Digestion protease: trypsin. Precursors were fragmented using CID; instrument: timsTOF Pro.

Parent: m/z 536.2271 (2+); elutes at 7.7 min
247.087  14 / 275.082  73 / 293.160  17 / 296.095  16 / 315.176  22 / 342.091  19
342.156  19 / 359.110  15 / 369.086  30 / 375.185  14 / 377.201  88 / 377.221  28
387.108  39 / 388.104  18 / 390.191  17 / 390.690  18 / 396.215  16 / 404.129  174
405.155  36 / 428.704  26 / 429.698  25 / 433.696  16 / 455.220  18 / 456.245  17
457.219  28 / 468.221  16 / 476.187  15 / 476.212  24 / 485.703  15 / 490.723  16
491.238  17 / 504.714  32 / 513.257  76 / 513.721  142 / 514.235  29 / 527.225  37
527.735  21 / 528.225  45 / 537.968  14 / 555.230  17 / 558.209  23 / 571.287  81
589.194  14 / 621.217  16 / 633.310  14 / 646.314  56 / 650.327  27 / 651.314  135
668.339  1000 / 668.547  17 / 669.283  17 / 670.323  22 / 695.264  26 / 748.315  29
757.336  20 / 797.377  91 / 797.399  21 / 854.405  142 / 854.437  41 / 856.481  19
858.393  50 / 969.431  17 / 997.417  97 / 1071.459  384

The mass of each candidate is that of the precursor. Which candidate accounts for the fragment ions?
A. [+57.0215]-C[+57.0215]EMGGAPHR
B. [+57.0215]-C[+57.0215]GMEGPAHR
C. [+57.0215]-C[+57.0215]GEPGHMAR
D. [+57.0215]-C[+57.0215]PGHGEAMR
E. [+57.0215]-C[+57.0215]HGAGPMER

C ([+57.0215]-C[+57.0215]GEPGHMAR). b and y ions matched in the spectrum: 1 for A, 3 for B, 9 for C, 4 for D and 1 for E.

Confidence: 90%
Identified fragments: 247.087: a2, 275.082: b2, 377.201: y3, 390.191: y7-H2O++, 404.129: b3, 527.225: precursor-H2O++, 558.209: b5, 571.287: y5, 651.314: y6-NH3, 668.339: y6, 695.264: b6, 797.377: y7, 854.405: y8, 1071.459: precursor